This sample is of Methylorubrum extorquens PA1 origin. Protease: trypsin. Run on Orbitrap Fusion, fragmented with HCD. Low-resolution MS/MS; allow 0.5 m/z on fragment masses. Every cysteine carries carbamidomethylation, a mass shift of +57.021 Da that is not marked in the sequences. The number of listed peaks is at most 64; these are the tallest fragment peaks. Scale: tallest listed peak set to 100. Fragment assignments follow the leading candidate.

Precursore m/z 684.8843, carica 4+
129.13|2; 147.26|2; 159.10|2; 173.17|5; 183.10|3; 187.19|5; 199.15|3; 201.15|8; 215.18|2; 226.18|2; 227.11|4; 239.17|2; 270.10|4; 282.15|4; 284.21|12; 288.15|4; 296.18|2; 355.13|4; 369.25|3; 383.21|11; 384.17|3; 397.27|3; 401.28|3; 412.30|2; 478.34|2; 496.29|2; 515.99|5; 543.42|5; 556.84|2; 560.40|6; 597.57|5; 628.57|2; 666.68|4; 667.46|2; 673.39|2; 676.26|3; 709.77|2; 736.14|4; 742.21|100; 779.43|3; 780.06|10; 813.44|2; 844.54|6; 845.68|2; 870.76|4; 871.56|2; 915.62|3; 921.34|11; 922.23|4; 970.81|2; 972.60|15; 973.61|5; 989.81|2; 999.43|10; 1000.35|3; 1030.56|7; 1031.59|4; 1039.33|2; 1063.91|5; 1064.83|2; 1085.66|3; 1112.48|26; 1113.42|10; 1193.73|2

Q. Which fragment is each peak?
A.
y9	1030.56
y16^2	870.76
y17^2	921.34
y19^2	999.43
y21^2	1112.48
b2	201.15
b4	401.28
y1-18	129.13
y6-17	673.39
b2-18	183.10
b3-18	282.15
b4-18	383.21
b5-18	496.29
a2	173.17
y13^2 or y21^3	742.21
immonium W	159.10
b4-18+i	384.17
y9+i	1031.59

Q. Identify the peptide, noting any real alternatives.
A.
#1 ISVTIPEGVTGAKPMPKPGWTIETVK: 0.99

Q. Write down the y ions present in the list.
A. y9, y16, y17, y19 and y21.

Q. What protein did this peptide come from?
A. DUF1775 domain-containing protein (KEC54_08050, A0AAX3WMQ2), residues 70 to 95.

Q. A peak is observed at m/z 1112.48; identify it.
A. That's y21^2 at m/z 1112.48, in other words the last 21 residues (PEGVTGAKPMPKPGWTIETVK), charge 2+.

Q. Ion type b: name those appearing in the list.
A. b2 and b4.